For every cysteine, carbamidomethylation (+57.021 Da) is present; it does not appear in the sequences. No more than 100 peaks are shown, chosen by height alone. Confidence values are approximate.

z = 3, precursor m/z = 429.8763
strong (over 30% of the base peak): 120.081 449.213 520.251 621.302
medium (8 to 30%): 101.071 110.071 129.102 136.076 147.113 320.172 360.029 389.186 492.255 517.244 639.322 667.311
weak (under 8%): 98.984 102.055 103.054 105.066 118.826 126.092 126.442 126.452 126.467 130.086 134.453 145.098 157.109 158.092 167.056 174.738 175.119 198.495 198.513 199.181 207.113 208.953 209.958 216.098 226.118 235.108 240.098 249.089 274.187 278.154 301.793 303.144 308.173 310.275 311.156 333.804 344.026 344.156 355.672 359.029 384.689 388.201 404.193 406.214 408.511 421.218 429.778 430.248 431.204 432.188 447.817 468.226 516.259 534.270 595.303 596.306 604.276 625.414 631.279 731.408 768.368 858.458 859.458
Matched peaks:
mz,ion
147.113,y1+ +K
278.154,y2+ +M
406.214,y3+ +Q
534.270,y4+ +Q
621.302,y5+ +S
311.156,y5++
768.368,y6+ +F
384.689,y6++
320.172,b2+ +RY
449.213,b3+ +E
520.251,b4+ +A
129.102,y1-H2O+
130.086,y1-NH3+
388.201,y3-H2O+
389.186,y3-NH3+
516.259,y4-H2O+
517.244,y4-NH3+
604.276,y5-NH3+
303.144,b2-NH3+
432.188,b3-NH3+
421.218,a3+
492.255,a4+
207.113,internal FS-CO
216.098,internal SQ
235.108,internal FS
344.156,internal SQQ
101.071,imm Q
102.055,imm E
120.081,imm F
136.076,imm Y
Matches:
1) RYEAFSQQMK (prob. 99%)
Precursor mass error: -0.5 ppm; Explained intensity: 79%; Cleavages seen: 8 of 9

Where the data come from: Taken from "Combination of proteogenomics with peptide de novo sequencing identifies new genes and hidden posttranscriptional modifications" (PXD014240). Biological source: Sordaria macrospora. Experimental condition: strain: R19027 (wild type); genotype: wild type; genome: PRJNA391581; material: mycelium; time: 7 days; medium: BMM liquid medium; method: trypsin digestion, pH 8. Digestion was done with trypsin.